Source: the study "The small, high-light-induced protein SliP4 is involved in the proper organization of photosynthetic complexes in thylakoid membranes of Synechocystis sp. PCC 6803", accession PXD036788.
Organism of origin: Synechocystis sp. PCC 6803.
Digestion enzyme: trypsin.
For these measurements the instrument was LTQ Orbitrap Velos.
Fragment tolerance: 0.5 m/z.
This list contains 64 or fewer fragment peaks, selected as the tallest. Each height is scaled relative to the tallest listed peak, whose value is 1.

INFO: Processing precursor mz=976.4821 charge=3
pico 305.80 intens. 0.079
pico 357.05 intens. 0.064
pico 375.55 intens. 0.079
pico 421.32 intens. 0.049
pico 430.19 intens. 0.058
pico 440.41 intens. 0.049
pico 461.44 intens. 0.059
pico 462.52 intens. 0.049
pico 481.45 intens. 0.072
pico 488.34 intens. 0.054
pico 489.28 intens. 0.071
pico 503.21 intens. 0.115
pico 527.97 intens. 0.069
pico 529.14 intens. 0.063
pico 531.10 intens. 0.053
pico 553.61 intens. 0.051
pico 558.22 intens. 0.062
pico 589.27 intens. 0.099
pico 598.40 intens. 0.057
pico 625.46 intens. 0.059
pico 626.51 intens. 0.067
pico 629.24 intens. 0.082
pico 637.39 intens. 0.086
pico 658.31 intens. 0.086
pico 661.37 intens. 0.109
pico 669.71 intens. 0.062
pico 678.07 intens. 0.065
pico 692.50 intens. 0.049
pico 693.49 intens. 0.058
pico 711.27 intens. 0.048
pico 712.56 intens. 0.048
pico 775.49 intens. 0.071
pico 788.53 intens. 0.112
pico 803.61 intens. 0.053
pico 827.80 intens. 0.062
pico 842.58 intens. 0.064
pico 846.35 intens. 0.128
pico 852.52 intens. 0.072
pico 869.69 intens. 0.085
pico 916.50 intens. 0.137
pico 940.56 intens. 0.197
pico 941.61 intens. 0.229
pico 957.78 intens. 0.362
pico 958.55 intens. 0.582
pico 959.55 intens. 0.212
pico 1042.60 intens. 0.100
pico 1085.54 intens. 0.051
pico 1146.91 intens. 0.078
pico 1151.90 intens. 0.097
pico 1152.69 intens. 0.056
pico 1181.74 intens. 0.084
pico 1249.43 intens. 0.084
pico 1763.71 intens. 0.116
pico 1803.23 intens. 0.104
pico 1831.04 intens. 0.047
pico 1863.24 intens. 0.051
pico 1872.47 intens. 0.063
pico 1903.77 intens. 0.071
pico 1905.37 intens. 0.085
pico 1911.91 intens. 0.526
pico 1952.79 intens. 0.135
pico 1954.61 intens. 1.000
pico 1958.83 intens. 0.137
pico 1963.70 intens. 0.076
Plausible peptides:
1. MISQEQAAFEQNPDRQNVEVNPALAK: 90%
Modifications: none
Calculated monoisotopic mass: 2926.4243 Da
Intensity explained: 10%
Bonds covered: 7 of 25
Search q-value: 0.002
Residues whose order the peaks leave open: M1-E5, Q6-A7, A8-E10, Q11-Q16, V20-K26
Peak labels: 712.56 y7, 421.32 y8 2+, 940.56 y9, 527.97 y10 2+, 598.40 y16 3+, 589.27 b5, 788.53 b7, 481.45 y5-H2O